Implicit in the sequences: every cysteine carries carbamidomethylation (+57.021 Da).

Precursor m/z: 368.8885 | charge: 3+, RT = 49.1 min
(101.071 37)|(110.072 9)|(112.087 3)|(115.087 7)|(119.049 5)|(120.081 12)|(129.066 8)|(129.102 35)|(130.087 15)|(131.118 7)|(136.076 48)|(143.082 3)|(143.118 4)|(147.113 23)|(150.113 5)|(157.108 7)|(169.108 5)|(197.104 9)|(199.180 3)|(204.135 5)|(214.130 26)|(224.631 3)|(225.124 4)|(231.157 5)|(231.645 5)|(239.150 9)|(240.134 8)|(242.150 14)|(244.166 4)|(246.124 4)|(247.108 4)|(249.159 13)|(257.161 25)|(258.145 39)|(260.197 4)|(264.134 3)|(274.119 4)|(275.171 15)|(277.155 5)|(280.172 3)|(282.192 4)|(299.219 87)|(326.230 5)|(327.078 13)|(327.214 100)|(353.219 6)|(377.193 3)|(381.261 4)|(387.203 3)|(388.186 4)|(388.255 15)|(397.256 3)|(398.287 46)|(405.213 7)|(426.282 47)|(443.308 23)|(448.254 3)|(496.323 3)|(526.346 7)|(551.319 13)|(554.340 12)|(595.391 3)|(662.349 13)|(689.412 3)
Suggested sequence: RGIVQYLQK
Est. probability: 0.99
Could also be: -
PTMs: none; Formula: C50H85N15O13; Precursor neutral mass: 1103.644 Da
Interpreted peaks: 101.071 is immonium Q, 112.087 is immonium R-NH3, 129.102 is y1-H2O, 130.087 is y1-NH3, 136.076 is immonium Y, 147.113 is y1, 197.104 is b2-NH3, 214.130 is b2, 242.150 is internal LQ, 249.159 is internal YL-CO, 257.161 is y2-H2O, 258.145 is y2-NH3, 275.171 is y2, 277.155 is internal YL, 299.219 is a3, 327.214 is b3, 388.255 is y3, 398.287 is a4, 405.213 is internal QYL, 426.282 is b4, 526.346 is a5, 551.319 is y4, 554.340 is b5, 662.349 is y5-NH3

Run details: Sample origin: Mus musculus. Sample details: fraction: SAX fraction pH 11. Proteins were proteolysed with trypsin. Which fragmentation method? HCD.